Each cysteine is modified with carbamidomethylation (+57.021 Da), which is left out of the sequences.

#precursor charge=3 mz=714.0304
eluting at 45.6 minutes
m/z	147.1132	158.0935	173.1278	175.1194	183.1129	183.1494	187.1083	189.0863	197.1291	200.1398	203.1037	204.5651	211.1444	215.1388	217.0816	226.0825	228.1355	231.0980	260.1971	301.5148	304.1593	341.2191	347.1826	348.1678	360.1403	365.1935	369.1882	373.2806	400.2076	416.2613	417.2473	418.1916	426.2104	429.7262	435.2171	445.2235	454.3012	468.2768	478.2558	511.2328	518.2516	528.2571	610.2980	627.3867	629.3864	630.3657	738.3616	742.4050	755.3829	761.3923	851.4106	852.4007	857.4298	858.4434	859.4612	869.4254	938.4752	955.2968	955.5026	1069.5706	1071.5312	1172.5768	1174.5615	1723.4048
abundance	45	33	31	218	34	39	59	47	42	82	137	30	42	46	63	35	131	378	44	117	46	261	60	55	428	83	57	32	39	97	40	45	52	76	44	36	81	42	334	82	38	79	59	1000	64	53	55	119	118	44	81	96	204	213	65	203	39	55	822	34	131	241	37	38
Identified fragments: 175.1194 [y1] | 304.1593 [y2] | 417.2473 [y3] | 627.3867 [y5] | 742.4050 [y6] | 857.4298 [y7] | 1071.5312 [y9] | 1172.5768 [y10] | 228.1355 [b2] | 365.1935 [b3] | 528.2571 [b4] | 755.3829 [b6] | 869.4254 [b7] | 435.2171 [b7++] | 158.0935 [y1-NH3] | 347.1826 [b3-H2O] | 348.1678 [b3-NH3] | 511.2328 [b4-NH3] | 610.2980 [b5-NH3] | 738.3616 [b6-NH3] | 369.1882 [b6-H2O++] | 851.4106 [b7-H2O] | 852.4007 [b7-NH3] | 426.2104 [b7-H2O++] | 200.1398 [a2] | 183.1494 [internal-PL-CO] | 189.0863 [internal-TD-CO] | 211.1444 [internal-PL] | 217.0816 [internal-TD]
What it could be: {"QVHYVQNVTDVDDPLLER": "confident"}
PTMs: none
Monoisotopic mass: 2139.0596 Da
Error: +4.5 ppm
Explained intensity: 47%
Source protein: L-cysteine:1D-myo-inositol 2-amino-2-deoxy-alpha-D-glucopyranoside ligase (mshC, A0ABY6I669)
Position in protein: 75-92
Organism: Streptomyces peucetius
Observed mass: 2139.069 Da

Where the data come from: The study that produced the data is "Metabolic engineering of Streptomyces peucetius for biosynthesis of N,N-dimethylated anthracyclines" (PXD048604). Biological source: Streptomyces peucetius subsp. caesius. Peptides were produced with trypsin as the protease. The instrument in this experiment was Q Exactive HF; ions were fragmented by HCD.